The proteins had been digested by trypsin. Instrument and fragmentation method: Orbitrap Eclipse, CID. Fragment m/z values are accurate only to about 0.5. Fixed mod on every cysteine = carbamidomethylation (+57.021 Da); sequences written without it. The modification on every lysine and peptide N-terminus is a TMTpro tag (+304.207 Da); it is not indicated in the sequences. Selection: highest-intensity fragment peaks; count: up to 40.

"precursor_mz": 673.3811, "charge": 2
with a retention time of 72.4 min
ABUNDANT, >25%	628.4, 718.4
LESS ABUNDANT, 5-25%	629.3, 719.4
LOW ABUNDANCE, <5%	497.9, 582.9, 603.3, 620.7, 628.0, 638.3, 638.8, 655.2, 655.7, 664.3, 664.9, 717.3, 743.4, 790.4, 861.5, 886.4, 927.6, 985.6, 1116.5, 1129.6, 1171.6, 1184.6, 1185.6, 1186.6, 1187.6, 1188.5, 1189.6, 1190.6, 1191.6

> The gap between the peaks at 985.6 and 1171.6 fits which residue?
Peak-to-peak difference 186.0; matches tryptophan (W), residue mass 186.1.

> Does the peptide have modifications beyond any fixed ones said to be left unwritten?
No, there is none to report.

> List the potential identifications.
NALDPAVWR
Reliability: high, 99%

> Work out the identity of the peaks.
628.4 (y_5); 718.4 (b_4); 985.6 (b_7); 1171.6 (b_8); 664.3 (prec-H2O²⁺); 629.3 (y_5 iso1); 719.4 (b_4 iso1)

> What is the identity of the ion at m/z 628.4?
Peak m/z 628.4 -> y_5: the last 5 residues (PAVWR), charge 1+.

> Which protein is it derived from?
UDP-glucose 6-dehydrogenase (KY5_3218c, A0A291Q9N8), residues 425 to 433.

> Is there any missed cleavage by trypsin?
None present.

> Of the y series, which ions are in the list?
y5.